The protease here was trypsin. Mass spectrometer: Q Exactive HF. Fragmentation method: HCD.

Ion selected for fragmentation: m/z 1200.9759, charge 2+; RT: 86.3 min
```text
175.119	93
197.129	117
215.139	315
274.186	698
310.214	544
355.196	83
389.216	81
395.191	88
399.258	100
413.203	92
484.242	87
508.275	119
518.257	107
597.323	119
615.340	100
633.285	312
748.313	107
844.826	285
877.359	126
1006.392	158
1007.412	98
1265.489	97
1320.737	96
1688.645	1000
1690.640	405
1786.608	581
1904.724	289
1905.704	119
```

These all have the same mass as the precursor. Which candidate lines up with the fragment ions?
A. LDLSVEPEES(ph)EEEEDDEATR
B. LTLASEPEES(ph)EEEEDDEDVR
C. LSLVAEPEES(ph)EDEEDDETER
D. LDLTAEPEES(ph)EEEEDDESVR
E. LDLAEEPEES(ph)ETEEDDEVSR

The answer is B, LTLASEPEES(ph)EEEEDDEDVR. How many b and y ions match? 1 for A, 12 for B, 1 for C, 2 for D and 1 for E.

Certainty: 99%
Fragment matches:
1688.645  y14-H3PO4+
274.186  y2+
1786.608  y14+
310.214  b3-H2O+
215.139  b2+
633.285  y5+
1904.724  y16-H3PO4+
844.826  y14-H3PO4++
1006.392  y8+
877.359  y7+
597.323  b6-H2O+
197.129  b2-H2O+
518.257  y4+
748.313  y6+
399.258  b4+
615.340  b6+
175.119  y1+
389.216  y3+